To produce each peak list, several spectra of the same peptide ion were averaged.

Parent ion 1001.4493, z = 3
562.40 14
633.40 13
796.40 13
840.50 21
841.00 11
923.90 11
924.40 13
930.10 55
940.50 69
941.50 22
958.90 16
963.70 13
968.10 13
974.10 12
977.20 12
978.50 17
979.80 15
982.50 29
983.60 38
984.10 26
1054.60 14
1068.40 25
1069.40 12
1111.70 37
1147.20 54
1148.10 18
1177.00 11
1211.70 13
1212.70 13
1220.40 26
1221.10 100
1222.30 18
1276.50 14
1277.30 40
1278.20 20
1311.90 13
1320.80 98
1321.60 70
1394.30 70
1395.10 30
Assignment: NTFSLM(+15.99)ANVESIHGGSSWGAGSYAGADGSR (probable, 90%)
Mods: oxidation on M6
Formula: C126H188N38O46S
Share of listed intensity explained: 54%
Bond coverage: 13 of 29
Protein: P25 protein (obr1, P30821)
Residues whose order the peaks leave open: V9-I12, H13-W18, G19-S22, G25-R30
Marked peaks:
y6: 562.40
y7: 633.40
y8: 796.40
y18 2+: 840.50
y28 3+: 930.10
y10 or y20 2+: 940.50
b18-H2O 2+: 958.90
y29 3+: 963.70
b18 2+: 968.10
y22 2+: 1054.60
y12: 1068.40
y12 13C: 1069.40
y23 2+: 1111.70
y24 2+: 1147.20
y25 2+: 1220.40
y26 2+: 1277.30
y27 2+: 1320.80
y28 2+: 1394.30

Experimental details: Sample from Schizosaccharomyces pombe. Fragment ions were generated by CID. Fragment masses are of low resolution, good to about 0.5 m/z.